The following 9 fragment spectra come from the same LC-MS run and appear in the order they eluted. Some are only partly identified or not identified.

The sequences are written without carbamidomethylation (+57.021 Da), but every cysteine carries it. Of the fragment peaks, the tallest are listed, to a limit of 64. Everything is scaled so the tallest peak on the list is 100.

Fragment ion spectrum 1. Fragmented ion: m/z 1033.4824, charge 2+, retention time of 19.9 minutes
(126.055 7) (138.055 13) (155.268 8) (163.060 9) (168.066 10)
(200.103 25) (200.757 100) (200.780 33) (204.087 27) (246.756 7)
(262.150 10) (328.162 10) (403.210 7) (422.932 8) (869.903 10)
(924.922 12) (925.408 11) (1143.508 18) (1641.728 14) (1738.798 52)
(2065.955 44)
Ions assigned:
m/z 1143.508: y11
m/z 1641.728: y16
m/z 1738.798: y17 +P
m/z 869.903: y17++
m/z 200.103: b2 +AQ
m/z 328.162: b3 +Q
m/z 924.922: y18-H2O++
m/z 925.408: y18-NH3++
m/z 2065.955: parent
Candidate peptides:
#1 AQQPAAVEQPALSSEESSSK plus a sodium ion in place of a proton (+21.982 Da), site not determined [possible]

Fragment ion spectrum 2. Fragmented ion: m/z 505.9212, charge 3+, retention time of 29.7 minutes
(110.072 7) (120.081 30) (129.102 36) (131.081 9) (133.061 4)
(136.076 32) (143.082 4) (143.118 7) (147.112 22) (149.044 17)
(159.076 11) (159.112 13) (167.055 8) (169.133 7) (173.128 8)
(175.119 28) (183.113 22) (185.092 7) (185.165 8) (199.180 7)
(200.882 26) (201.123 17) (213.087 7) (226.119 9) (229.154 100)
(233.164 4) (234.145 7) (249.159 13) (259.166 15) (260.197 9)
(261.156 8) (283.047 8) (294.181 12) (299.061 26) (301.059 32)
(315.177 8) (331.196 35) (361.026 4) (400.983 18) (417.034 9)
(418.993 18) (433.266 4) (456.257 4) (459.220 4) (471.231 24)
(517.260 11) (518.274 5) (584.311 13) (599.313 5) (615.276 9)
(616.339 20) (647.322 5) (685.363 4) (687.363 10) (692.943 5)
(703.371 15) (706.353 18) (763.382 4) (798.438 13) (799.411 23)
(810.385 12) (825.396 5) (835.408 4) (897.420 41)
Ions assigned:
m/z 147.112: y1 +K
m/z 234.145: y2 +S
m/z 331.196: y3 +P
m/z 517.260: y5 +AD
m/z 687.363: y7 +AV
m/z 615.276: b7
m/z 129.102: y1-H2O
m/z 584.311: y14-NH3++
Candidate peptides:
#1 DQSAAAAAAAAVADPSK picked at isotope +1 [probable]

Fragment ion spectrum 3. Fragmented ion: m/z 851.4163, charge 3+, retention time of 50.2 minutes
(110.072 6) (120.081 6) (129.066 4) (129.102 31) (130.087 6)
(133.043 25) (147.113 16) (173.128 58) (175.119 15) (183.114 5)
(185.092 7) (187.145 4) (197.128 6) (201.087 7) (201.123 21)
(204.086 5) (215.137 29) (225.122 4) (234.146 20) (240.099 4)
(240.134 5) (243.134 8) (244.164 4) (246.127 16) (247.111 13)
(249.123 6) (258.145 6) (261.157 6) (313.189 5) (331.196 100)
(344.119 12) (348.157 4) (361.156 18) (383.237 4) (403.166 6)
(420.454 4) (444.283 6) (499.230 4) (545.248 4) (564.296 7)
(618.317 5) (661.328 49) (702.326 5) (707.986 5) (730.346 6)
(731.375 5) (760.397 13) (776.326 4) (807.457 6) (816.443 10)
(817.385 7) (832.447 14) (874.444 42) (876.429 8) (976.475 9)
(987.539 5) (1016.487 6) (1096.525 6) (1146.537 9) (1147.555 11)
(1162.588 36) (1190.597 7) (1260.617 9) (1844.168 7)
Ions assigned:
m/z 147.113: y1 +K
m/z 234.146: y2 +S
m/z 331.196: y3 +P
m/z 444.283: y4 +I
m/z 661.328: y6 +GC
m/z 760.397: y7 +V
m/z 874.444: y8 +N
m/z 987.539: y9 +L
m/z 1147.555: y10 +C
m/z 201.123: b2 +TV
m/z 361.156: b3 +C
m/z 731.375: b6 +IEK
m/z 129.102: y1-H2O
m/z 130.087: y1-NH3
m/z 313.189: y3-H2O
m/z 183.114: b2-H2O
m/z 173.128: a2
m/z 185.092: int. PS
m/z 187.145: int. TL-CO
m/z 197.128: int. TL-H2O
m/z 215.137: int. TL
m/z 225.122: int. IE-H2O
m/z 240.134: int. EK-H2O
m/z 243.134: int. IE
m/z 258.145: int. EK
m/z 403.166: int. CIE
m/z 133.043: Imm-C(cam)
Candidate peptides:
#1 TVCIEKDETLGGTCLNVGCIPSK picked at isotope +1 [confident]

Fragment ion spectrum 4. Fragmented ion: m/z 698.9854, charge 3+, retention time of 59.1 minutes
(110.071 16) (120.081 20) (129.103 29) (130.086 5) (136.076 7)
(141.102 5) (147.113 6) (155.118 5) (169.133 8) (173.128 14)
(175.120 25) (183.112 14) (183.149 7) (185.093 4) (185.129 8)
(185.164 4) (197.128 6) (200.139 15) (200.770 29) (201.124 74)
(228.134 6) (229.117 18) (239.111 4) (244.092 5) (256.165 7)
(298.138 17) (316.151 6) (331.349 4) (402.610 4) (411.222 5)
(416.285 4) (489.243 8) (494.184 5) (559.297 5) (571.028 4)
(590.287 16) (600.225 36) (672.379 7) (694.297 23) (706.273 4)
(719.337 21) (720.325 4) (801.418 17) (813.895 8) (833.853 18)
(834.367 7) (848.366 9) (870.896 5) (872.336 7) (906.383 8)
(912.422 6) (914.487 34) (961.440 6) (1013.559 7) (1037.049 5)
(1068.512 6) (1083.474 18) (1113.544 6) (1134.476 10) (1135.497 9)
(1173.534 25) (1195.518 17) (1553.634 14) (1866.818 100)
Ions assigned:
m/z 175.120: y1 +R
m/z 489.243: y4 +ANE
m/z 590.287: y5 +T
m/z 719.337: y6 +E
m/z 848.366: y7 +E
m/z 961.440: y8 +L
m/z 1173.534: y10 +PD
m/z 1553.634: y13 +NE[Cation:Na]D
m/z 833.853: y14++ +I
m/z 1866.818: y16 +SI
m/z 229.117: b2 +DI
m/z 316.151: b3 +S
m/z 1134.476: b10
m/z 298.138: b3-H2O
m/z 411.222: b4-H2O
m/z 201.124: a2
m/z 200.139: int. IN-CO
m/z 228.134: int. IN
m/z 244.092: int. NE
m/z 494.184: int. INE[Cation:Na]D
Candidate peptides:
#1 DISIINEDPDLEETANER with a sodium ion in place of a proton (+21.982 Da); the site is not settled [probable]

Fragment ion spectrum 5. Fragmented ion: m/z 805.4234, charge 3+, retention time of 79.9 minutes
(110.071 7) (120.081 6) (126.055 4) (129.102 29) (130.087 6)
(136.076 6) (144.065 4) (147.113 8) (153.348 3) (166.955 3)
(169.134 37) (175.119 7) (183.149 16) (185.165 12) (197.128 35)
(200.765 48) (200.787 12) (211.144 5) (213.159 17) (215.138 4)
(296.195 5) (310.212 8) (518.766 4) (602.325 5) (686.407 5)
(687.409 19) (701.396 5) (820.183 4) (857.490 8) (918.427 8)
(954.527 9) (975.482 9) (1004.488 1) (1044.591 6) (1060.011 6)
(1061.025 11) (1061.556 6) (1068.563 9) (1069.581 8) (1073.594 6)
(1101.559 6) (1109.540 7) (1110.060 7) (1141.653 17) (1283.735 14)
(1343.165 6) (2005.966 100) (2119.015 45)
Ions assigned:
m/z 175.119: y1 +R
m/z 602.325: y5
m/z 701.396: y6 +V
m/z 857.490: y8 +GV
m/z 954.527: y9 +P
m/z 1068.563: y10 +N
m/z 918.427: y17++
m/z 2005.966: y19 +GL
m/z 2119.015: y20 +L
m/z 1060.011: y20++
m/z 197.128: b2 +VP
m/z 296.195: b3 +V
m/z 169.134: a2
m/z 185.165: int. VL-CO
m/z 213.159: int. VL
m/z 310.212: int. PVL
Candidate peptides:
#1 VPVLGLGTWQSADNPGVVEQAVR with a sodium ion in place of a proton (+21.982 Da); the site is not settled [possible]

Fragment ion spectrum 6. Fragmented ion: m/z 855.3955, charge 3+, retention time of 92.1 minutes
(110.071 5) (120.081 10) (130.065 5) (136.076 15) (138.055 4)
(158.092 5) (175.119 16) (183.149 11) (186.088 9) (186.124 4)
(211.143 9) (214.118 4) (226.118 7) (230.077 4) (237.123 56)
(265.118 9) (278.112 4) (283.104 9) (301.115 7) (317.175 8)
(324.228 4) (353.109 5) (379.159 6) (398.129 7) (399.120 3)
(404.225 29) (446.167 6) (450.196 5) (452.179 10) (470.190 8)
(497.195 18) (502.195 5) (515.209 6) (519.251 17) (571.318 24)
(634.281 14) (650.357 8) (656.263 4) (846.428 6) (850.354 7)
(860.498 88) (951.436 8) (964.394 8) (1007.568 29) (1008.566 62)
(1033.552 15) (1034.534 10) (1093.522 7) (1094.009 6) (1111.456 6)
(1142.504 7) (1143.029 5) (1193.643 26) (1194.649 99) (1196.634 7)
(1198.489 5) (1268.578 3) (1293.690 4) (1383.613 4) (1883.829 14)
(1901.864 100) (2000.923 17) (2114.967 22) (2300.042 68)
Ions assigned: nothing assigned
Candidate peptides: no reliable match

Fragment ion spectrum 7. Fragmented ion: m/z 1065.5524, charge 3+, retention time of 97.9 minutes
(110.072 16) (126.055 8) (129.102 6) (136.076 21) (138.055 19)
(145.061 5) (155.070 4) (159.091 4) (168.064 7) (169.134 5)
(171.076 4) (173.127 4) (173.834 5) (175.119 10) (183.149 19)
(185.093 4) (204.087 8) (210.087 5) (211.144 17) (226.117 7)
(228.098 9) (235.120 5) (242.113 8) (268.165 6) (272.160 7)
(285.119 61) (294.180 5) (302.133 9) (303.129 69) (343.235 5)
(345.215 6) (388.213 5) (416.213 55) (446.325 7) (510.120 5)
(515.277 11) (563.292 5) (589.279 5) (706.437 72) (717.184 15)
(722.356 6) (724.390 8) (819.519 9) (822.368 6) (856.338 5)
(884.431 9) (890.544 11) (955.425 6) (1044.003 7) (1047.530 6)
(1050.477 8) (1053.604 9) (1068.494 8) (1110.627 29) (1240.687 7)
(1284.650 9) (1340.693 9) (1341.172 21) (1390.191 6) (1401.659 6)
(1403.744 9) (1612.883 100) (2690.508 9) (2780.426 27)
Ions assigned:
m/z 175.119: y1 +R
m/z 706.437: y6
m/z 819.519: y7 +L
m/z 890.544: y8 +A
m/z 1053.604: y9 +Y
m/z 1110.627: y10 +G
m/z 1612.883: y14
m/z 1340.693: y25++
m/z 145.061: b1 +[Carbamyl]-T
m/z 303.129: b3 +TG
m/z 416.213: b4 +I
m/z 515.277: b5 +V
m/z 345.215: y6-NH3++
m/z 228.098: b2-H2O
m/z 285.119: b3-H2O
m/z 1284.650: b25-H2O++
m/z 183.149: int. PI-CO
m/z 211.144: int. PI
m/z 235.120: int. PH
m/z 272.160: int. TGI
m/z 110.072: Imm-H
m/z 136.076: Imm-Y
Candidate peptides:
#1 [Carbamyl]-TTGIVLDSGDGVSHTVPIYEGYALPHAILR [possible]

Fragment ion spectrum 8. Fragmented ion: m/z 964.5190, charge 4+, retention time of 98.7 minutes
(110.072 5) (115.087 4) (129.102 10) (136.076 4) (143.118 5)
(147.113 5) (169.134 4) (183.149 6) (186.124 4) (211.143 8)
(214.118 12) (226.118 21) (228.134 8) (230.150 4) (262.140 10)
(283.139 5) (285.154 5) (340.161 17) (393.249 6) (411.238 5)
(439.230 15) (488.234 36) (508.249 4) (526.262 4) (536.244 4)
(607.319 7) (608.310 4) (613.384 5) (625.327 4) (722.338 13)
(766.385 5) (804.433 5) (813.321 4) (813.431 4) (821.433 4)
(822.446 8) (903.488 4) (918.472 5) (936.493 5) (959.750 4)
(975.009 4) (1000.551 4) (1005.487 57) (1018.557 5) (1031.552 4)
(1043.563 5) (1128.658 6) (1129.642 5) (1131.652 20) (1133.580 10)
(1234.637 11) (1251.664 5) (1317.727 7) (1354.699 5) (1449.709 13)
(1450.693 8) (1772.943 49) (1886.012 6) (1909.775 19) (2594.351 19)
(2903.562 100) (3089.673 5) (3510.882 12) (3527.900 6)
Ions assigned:
m/z 147.113: y1 +K
m/z 262.140: y2 +D
m/z 488.234: y4 +PE
m/z 722.338: y6 +SF
m/z 1005.487: y9 +PSV
m/z 1133.580: y10 +K
m/z 1234.637: y11 +T
m/z 1449.709: y13 +SQ
m/z 1772.943: y16 +PLI
m/z 1886.012: y17 +I
m/z 2594.351: y25
m/z 2903.562: y28 +PVI
m/z 3089.673: y30 +SV
m/z 3527.900: y34
m/z 214.118: b2 +[Carbamyl]-GL
m/z 766.385: b7
m/z 129.102: y1-H2O
m/z 3510.882: y34-NH3
m/z 536.244: b5-NH3
m/z 186.124: a2
m/z 183.149: int. IP-CO
m/z 211.143: int. IP
m/z 226.118: int. PQ
m/z 228.134: int. LN
m/z 230.150: int. TK
m/z 340.161: int. NPQ
m/z 439.230: int. PQNV
m/z 526.262: int. PQNVS
m/z 625.327: int. PQNVSV
m/z 110.072: Imm-H
Candidate peptides:
#1 [Carbamyl]-GLNPQNVSVPVIGGHSGVTIIPLISQTKPSVSFPEDK [unlikely]

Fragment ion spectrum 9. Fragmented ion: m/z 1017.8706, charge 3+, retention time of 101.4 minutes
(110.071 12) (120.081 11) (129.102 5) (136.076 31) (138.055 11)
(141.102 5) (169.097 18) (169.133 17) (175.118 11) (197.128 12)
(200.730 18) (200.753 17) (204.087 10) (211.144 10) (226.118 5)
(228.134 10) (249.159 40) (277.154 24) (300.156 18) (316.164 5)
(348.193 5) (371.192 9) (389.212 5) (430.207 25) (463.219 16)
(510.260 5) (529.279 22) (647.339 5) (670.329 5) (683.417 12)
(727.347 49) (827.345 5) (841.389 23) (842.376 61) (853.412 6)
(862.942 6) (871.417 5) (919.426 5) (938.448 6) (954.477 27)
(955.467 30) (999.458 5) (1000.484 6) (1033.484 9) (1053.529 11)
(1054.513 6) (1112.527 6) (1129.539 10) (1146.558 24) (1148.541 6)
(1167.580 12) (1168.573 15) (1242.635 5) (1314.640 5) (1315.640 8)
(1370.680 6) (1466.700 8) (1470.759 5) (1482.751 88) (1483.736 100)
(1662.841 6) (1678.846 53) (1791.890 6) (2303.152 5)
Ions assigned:
m/z 389.212: y4
m/z 670.329: y7 +GSH
m/z 727.347: y8 +G
m/z 842.376: y9 +N[Deamidated]
m/z 955.467: y10 +I
m/z 1054.513: y11 +V
m/z 1168.573: y12 +N
m/z 1315.640: y13 +F
m/z 1483.736: y15 +PA
m/z 277.154: b2 +YI
m/z 348.193: b3 +A
m/z 463.219: b4 +D
m/z 647.339: b6 +LA
m/z 1033.484: b10
m/z 129.102: y1-H2O
m/z 938.448: y10-NH3
m/z 1466.700: y15-NH3
m/z 1662.841: y17-NH3
m/z 1129.539: b11-NH3
m/z 1242.635: b12-NH3
m/z 249.159: a2
m/z 141.102: int. PA-CO
m/z 169.097: int. PA
m/z 169.133: int. PV-CO
m/z 197.128: int. PV
m/z 211.144: int. LP
m/z 228.134: int. NI
m/z 300.156: int. IAD
m/z 316.164: int. PAF
m/z 371.192: int. ADLA
m/z 430.207: int. PAFN
m/z 529.279: int. PAFNV
m/z 110.071: Imm-H
m/z 120.081: Imm-F
m/z 136.076: Imm-Y
Candidate peptides:
#1 YIADLAGNTNIILPVPAFNVIN[Deamidated]GGSHAGNK [likely]
#2 YIADLAGNTNIILPVPAFN[Deamidated]VINGGSHAGNK [unlikely]
#3 YIADLAGNTNIILPVPAFNVINGGSHAGNK picked at isotope +1 [unlikely]

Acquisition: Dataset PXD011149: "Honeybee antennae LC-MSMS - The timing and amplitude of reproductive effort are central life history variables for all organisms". Sample source (organism): Apis mellifera. Proteolysis: trypsin. The spectra were recorded on Q Exactive.